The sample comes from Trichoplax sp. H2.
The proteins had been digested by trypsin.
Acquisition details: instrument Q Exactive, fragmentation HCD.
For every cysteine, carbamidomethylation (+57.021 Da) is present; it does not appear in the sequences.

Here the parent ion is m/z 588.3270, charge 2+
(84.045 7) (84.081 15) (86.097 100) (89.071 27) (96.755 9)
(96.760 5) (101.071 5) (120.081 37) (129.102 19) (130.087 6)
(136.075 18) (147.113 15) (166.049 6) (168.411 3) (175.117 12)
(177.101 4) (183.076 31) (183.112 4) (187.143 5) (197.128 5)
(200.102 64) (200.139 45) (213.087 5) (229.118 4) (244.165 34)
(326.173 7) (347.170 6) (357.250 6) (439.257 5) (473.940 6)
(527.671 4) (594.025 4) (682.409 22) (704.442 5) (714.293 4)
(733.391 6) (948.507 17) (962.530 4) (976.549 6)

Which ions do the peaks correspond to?
- y1, 147.113
- y2, 244.165
- y3, 357.250
- y6, 682.409
- y8, 976.549
- b2, 200.102
- b3, 347.170
- y1-H2O, 129.102
- y1-NH3, 130.087
- b2-NH3, 183.076
- PD internal, 213.087
- DI internal, 229.118
- PDI internal, 326.173
- PDIL internal, 439.257
- immonium Q-NH3, 84.045
- immonium K-NH3, 84.081
- immonium L/I, 86.097
- immonium Q, 101.071
- immonium F, 120.081

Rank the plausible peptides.
AQFFPDILPK
Chance of being right: 99%

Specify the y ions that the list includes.
y1, y2, y3, y6 and y8.